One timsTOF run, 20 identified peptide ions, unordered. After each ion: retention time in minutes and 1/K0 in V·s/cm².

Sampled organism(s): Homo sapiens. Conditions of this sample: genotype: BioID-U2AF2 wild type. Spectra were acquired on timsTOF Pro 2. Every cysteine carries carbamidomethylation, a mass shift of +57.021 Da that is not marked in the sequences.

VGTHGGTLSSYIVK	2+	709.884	47.1	1.033
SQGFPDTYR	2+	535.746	41.2	0.885
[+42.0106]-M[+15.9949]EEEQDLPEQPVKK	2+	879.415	45.6	1.138
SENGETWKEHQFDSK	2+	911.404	65.1	1.118
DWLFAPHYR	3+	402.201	68.0	0.773
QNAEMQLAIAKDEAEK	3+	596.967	41.7	0.910
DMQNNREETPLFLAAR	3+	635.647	63.3	0.931
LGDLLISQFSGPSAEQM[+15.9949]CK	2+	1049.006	77.9	1.215
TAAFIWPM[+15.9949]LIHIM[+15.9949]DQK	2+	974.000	86.6	1.265
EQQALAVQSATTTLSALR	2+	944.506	74.5	1.190
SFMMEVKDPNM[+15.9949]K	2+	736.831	47.6	1.046
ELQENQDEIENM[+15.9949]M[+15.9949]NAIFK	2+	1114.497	64.3	1.230
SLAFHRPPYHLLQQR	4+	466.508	49.8	0.809
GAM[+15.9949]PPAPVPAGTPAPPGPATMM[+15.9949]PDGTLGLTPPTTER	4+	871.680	80.9	1.172
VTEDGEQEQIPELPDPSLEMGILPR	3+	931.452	95.2	0.998
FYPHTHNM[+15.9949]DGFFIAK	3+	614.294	52.6	0.891
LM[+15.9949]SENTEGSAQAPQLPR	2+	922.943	47.2	1.106
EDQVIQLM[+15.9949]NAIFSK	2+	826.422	80.7	1.099
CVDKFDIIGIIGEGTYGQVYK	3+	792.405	89.5	0.945
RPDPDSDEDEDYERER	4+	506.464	26.6	0.798